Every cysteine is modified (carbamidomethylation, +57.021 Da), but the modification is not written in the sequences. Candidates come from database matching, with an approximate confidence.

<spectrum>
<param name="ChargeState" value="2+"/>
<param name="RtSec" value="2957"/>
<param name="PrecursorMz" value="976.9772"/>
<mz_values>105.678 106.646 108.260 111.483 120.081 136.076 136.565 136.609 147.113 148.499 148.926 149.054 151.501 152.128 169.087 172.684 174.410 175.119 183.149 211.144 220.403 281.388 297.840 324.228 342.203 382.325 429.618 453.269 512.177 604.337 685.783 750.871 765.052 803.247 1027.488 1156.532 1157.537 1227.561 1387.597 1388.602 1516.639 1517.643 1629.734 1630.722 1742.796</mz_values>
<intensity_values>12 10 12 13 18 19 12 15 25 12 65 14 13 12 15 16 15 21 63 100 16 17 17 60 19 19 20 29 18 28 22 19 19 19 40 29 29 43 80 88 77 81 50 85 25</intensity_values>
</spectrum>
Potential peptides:
* IPIIECAEYMETSALGR	confident, 99%
Modifications: only the fixed ones; Monoisotopic mass: 1951.9383 Da; Error: +0.8 ppm; Matched intensity: 62%; Bond coverage: 9 of 16; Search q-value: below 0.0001; Measured neutral mass: 1951.940 Da; Stretches of unproven order: I1-P2, Y9-E11, T12-G16
Labelled peaks: 136.076 = immonium Y | 175.119 = y1 | 183.149 = a2 | 211.144 = b2 | 324.228 = b3 | 453.269 = internal PIIE | 604.337 = y6 | 685.783 = y12-NH3 2+ | 1027.488 = y9 | 1156.532 = y10 | 1157.537 = y10 isotope | 1227.561 = y11 | 1387.597 = y12 | 1388.602 = y12 isotope | 1516.639 = y13 | 1517.643 = y13 isotope | 1629.734 = y14 | 1742.796 = y15

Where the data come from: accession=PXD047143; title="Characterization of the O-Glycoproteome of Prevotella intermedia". Sample from Prevotella intermedia ATCC 25611 = DSM 20706. The sample: strain: ATCC 25611. The proteins underwent trypsin digestion. Tandem mass spectra were obtained on Orbitrap Fusion Lumos.